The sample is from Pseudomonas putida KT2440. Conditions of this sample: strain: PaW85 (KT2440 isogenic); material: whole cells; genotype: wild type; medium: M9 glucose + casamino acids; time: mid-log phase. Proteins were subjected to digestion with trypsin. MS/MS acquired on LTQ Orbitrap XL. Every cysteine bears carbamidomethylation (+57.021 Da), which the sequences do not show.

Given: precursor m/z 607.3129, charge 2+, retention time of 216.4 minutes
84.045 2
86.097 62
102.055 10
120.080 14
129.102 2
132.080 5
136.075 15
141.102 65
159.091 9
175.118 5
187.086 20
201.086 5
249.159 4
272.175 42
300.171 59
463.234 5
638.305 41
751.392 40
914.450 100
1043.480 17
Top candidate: LWYIGQMFR, confident
PTMs: none | Molecular formula: C59H84N14O12S | Theoretical neutral mass: 1212.6114 Da | Share of listed intensity explained: 76% | Bond coverage: 4 of 8 | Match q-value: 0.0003 | Protein match: Histidine--tRNA ligase (hisS, Q88PJ6) | Residues: 106-114 | Neutral mass: 1212.611 Da
Peak labels: y1 = 175.118 | y5 = 638.305 | y6 = 751.392 | y7 = 914.450 | b2 = 300.171 | b3 = 463.234 | a2 = 272.175 | imm Q-17 = 84.045 | imm L/I = 86.097 | imm F = 120.080 | imm Y = 136.075 | imm W = 159.091